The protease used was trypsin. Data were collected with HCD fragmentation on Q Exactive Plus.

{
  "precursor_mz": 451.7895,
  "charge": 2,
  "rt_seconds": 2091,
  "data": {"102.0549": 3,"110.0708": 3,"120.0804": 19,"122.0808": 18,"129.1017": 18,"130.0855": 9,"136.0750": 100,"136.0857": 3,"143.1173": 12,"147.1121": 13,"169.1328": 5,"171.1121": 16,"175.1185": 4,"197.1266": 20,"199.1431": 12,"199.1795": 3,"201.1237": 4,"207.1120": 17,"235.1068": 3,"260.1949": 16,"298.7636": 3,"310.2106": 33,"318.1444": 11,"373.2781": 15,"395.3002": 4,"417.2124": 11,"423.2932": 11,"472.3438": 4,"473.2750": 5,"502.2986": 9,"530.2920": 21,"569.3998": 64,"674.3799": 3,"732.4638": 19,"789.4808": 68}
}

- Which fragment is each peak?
  m/z 147.1121: y1 +K
m/z 260.1949: y2 +I
m/z 373.2781: y3 +I
m/z 472.3438: y4 +V
m/z 569.3998: y5 +P
m/z 732.4638: y6 +Y
m/z 789.4808: y7 +G
m/z 171.1121: b2 +IG
m/z 530.2920: b5 +YPV
m/z 129.1017: y1-H2O
m/z 130.0855: y1-NH3
m/z 143.1173: a2
m/z 502.2986: a5
m/z 169.1328: int(PV-CO)
m/z 197.1266: int(PV)
m/z 310.2106: int(PVI)
m/z 318.1444: int(GYP)
m/z 417.2124: int(GYPV)
m/z 423.2932: int(PVII)
m/z 473.2750: int(YPVI)
m/z 136.0750: imm. Y

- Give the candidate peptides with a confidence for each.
    IGYPVIIK, 99%

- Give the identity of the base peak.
  Ion imm. Y is the peak at m/z 136.0750: the immonium ion of tyrosine.

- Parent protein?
  Biotin carboxylase (VC_0295, Q9KV62), residues 152 to 159.

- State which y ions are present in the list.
  y1, y2, y3, y4, y5, y6 and y7.